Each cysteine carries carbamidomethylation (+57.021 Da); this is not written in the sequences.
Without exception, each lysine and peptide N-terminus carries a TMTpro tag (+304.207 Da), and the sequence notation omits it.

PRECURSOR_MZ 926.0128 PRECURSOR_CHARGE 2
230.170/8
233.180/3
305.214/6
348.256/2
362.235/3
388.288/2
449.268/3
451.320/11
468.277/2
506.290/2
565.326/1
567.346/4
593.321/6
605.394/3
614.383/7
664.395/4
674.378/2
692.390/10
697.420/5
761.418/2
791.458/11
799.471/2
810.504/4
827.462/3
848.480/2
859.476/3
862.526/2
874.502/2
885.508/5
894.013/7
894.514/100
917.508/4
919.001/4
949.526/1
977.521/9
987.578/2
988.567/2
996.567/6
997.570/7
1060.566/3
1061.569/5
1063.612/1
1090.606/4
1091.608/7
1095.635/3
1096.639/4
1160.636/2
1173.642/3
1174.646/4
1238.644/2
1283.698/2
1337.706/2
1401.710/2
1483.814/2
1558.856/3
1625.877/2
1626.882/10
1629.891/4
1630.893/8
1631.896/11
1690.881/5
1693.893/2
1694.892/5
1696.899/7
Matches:
#1 GSGSVVGELM(ox)YK (high, 99%)
Molecular formula: C69[13C]14H137N15[15N]4O25S | Error: +0.3 ppm | Matched intensity: 36% | Measured neutral mass: 1850.011 Da
Peak annotations:
451.32	y1
614.38	y2
761.42	y3
874.50	y4
1060.57	y6
362.24	b1
449.27	b2
506.29	b3
593.32	b4
692.39	b5
791.46	b6
848.48	b7
977.52	b8
1090.61	b9
697.42	y3-CH4SO
810.50	y4-CH4SO
996.57	y6-CH4SO
1095.64	y7-CH4SO
674.38	b5-H2O
1173.64	b10-CH4SO
565.33	a4
664.40	a5
949.53	a8
894.01	precursor-CH4SO^2+
305.21	intact tag
997.57	y6-CH4SO isotope
1096.64	y7-CH4SO isotope
1174.65	b10-CH4SO isotope

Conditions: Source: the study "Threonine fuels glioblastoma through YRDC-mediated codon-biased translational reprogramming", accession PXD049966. The sample originates from Homo sapiens. Conditions of this sample: strain: GSC456; material: glioblastoma stem cells; health: glioblastoma; fraction: 04. The enzyme used for digestion was trypsin. Instrument and fragmentation method: Orbitrap Fusion Lumos, HCD.